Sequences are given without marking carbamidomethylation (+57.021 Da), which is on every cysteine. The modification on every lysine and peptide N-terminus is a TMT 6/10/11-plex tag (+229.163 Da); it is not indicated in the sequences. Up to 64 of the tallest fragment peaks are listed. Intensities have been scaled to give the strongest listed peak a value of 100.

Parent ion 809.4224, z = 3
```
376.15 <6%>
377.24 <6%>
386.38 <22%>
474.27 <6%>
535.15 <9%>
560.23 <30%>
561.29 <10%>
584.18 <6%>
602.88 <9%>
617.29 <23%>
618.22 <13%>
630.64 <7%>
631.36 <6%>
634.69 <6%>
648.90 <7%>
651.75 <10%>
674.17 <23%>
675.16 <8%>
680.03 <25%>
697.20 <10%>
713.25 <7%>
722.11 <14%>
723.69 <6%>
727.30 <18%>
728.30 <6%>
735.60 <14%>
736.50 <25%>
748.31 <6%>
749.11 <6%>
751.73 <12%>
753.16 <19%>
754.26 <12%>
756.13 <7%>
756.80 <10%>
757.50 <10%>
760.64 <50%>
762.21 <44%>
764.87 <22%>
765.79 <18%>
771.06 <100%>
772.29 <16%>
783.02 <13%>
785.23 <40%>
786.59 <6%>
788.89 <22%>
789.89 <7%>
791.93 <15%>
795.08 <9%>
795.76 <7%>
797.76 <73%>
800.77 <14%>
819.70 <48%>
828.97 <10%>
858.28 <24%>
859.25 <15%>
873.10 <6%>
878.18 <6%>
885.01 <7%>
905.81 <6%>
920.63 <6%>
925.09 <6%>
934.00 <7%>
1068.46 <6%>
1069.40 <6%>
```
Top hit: RESLTS(+79.97)FGNGPLSPGGPSK (about even); or RES(+79.97)LTSFGNGPLSPGGPSK (less likely); or RESLT(+79.97)SFGNGPLSPGGPSK (less likely)
Protein match: Inositol 1,4,5-trisphosphate-gated calcium channel ITPR1 (Itpr1, P11881) | Residues: 1753-1771 | Protein's organism: Mus musculus | Neutral mass: 2425.245 Da
Fragment ions under the best match:
y1 376.15
y3 560.23
y4 617.29
y5 674.17
y6 771.06
y7 858.28
y9 1068.46
y9²⁺ 535.15
y12²⁺ 648.90
y13²⁺ 722.11
b10²⁺ 680.03
b12²⁺ 785.23
y14-H3PO4²⁺ 756.80
b3-H2O 584.18
b4-H2O 697.20
b10-H3PO4²⁺ 630.64
b16-H3PO4²⁺ 885.01
y6²⁺ or b1 386.38
b13-H2O²⁺ or b13-NH3²⁺ 819.70
y3 iso1 561.29
y4 iso1 618.22
y5 iso1 675.16
y7 iso1 859.25

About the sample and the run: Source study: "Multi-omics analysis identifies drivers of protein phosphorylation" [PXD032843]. The sample comes from Mus musculus. The study asks which genetic factors drive protein phosphorylation across genetically diverse mice. Heart, kidney and liver from one male and one female mouse of each of 58 Collaborative Cross strains were profiled for proteins, phosphopeptides and transcripts. Phosphorylation QTL were mapped and mediation analysis identified kinases and other regulators. Each run is a TMT multiplex of many mice. Experimental condition: strain: Collaborative Cross strains (mixed in multiplex); material: liver; treatment: fasted 6 hours; extract: Fe-NTA phosphopeptide enrichment; multiplexed samples: male and female mice of 58 Collaborative Cross strains plus pooled reference. enzyme=trypsin. Dissociation method: CID. Fragment m/z values are accurate only to about 0.5.